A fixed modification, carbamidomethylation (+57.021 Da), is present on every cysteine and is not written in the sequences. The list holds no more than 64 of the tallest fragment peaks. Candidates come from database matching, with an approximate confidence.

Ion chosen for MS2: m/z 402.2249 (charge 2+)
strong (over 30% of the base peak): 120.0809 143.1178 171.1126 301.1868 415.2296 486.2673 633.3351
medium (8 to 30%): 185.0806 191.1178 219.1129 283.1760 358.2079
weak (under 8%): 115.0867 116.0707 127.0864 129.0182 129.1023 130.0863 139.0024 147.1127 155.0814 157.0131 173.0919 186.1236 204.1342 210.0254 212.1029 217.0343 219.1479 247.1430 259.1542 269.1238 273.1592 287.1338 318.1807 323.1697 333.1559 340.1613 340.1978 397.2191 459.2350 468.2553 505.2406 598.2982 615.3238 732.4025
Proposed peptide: AVFAGGPGK
Confidence: 0.99
Mods: none; Molecular formula: C37H58N10O10; Calculated mass: 802.4337 Da; Precursor mass error: +1.9 ppm; Backbone bonds with an ion: 8 of 8; From protein: Phycobilisome rod-core linker polypeptide (Synpcc7942_2030, Q31LK9); Location: 194-202; Neutral mass: 802.435 Da; Order not fixed by the main ion series: none
Assigned peaks:
- immonium F, 120.0809
- internal GP-CO, 127.0864
- y1-H2O, 129.1023
- y1-NH3, 130.0863
- a2, 143.1178
- y1, 147.1127
- internal GP, 155.0814
- b2, 171.1126
- y2-H2O, 186.1236
- internal FA-CO, 191.1178
- y2, 204.1342
- internal GGP, 212.1029
- internal FA, 219.1129
- internal VF-CO, 219.1479
- internal VF, 247.1430
- internal GGPG, 269.1238
- y3-H2O, 283.1760
- y3, 301.1868
- b3, 318.1807
- internal FAGG, 333.1559
- y4-H2O, 340.1978
- y4, 358.2079
- y5, 415.2296
- y6, 486.2673
- y7, 633.3351
- y8, 732.4025

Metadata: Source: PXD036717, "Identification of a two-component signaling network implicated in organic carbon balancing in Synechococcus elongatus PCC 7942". The sample under study is from Synechococcus elongatus PCC 7942 = FACHB-805. APEX2 proximity labeling with biotin phenol and H2O2, streptavidin enrichment, SDS-PAGE, in-gel trypsin digestion; nanoLC C18 with Easy-nLC 1000, Q Exactive, top-15 DDA with HCD. enzyme=trypsin. For these measurements the instrument was Q Exactive. Processing: isotope clusters collapsed and converted to charge 1; other peaks left as measured.